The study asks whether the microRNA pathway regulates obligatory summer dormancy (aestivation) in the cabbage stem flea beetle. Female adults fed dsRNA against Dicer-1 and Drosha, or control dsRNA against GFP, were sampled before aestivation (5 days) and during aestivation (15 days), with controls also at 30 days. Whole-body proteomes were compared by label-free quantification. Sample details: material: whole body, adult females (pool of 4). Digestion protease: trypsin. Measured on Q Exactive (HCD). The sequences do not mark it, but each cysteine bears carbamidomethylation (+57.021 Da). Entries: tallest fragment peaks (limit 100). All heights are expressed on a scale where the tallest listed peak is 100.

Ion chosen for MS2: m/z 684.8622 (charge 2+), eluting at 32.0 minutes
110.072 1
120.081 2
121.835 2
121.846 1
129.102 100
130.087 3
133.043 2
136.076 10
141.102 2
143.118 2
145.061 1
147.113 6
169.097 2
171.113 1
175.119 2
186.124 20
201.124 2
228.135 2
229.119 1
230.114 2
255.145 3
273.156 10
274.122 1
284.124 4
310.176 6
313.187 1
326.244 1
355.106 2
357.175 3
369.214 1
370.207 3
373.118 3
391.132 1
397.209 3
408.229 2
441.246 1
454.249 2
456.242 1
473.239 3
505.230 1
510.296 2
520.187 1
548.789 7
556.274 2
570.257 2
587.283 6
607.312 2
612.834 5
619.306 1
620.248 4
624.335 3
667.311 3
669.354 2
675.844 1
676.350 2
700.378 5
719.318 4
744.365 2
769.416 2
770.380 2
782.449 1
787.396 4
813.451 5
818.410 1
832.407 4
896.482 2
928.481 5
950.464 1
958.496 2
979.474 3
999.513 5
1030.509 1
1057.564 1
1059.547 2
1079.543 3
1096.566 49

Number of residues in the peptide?
Residue count: 12.

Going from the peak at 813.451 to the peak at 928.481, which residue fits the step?
It works out to 115.030, which fits aspartate (D) (residue mass 115.027).

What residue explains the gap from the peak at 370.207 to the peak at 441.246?
The gap equals 71.039 and corresponds to alanine (A), which has a residue mass of 71.037.

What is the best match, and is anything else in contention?
SGKPADLLNYYK 99%

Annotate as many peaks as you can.
y1 +K at 147.113, y2 +Y at 310.176, y3 +Y at 473.239, y4 +N at 587.283, y6 +LL at 813.451, y7 +D at 928.481, y8 +A at 999.513, y9 +P at 1096.566, y9²⁺ at 548.789, y10²⁺ +K at 612.834, b2 +SG at 145.061, b3 +K at 273.156, b4 +P at 370.207, b5 +A at 441.246, b6 +D at 556.274, b7 +L at 669.354, b9 +LN at 896.482, b10 +Y at 1059.547, y1-H2O at 129.102, y1-NH3 at 130.087, y4-NH3 at 570.257, y9-NH3 at 1079.543, b3-H2O at 255.145, precursor-NH3²⁺ at 676.350, internal-PA-CO at 141.102, internal-PA at 169.097, internal-GK at 186.124, internal-DL-CO at 201.124, internal-LN at 228.135, internal-DL at 229.119, internal-PAD at 284.124, internal-PADL at 397.209, internal-DLLN at 456.242, internal-PADLL at 510.296, internal-PADLLN at 624.335, immonium Y at 136.076